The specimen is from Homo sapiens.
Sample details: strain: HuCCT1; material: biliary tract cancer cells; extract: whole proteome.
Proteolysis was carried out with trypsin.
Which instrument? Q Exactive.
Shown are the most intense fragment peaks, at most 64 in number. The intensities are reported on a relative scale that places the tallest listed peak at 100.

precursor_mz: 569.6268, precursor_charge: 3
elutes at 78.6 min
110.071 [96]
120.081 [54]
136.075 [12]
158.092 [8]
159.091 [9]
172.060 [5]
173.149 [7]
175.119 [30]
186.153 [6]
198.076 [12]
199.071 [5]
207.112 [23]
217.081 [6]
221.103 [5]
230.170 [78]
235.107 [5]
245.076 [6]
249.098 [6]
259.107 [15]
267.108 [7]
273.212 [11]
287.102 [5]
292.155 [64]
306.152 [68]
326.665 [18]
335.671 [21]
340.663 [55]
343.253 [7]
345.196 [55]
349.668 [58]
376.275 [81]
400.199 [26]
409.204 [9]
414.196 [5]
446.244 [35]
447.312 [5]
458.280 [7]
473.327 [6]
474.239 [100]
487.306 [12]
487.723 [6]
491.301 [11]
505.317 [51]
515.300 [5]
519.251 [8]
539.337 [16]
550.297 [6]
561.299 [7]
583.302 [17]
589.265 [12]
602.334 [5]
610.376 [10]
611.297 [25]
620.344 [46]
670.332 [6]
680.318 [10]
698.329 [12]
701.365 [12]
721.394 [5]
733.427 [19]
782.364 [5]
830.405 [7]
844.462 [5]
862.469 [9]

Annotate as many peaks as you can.
y1 +K(tmt) 376.275; y2 +E 505.317; y3 +D 620.344; y4 +L 733.427; y5 +E 862.469; b1 +(tmt)-D 345.196; b2 +Q(deam) 474.239; b3 +H 611.297; b3²⁺ 306.152; b4 +S 698.329; b4²⁺ 349.668; b6²⁺ +FE 487.723; y2-H2O 487.306; y3-H2O 602.334; y5-H2O 844.462; b4-H2O 680.318; b4-H2O²⁺ 340.663; b5-H2O²⁺ 414.196; a2 446.244; a3 583.302; a4 670.332; internal SF-CO 207.112; internal DE-CO 217.081; internal SF 235.107; internal DE 245.076; internal Q(deam)H 267.108; H immonium 110.071; F immonium 120.081; tag ion 230.170

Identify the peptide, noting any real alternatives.
(tmt)-DQ(deam)HSFELDEK(tmt)
Confidence: 99%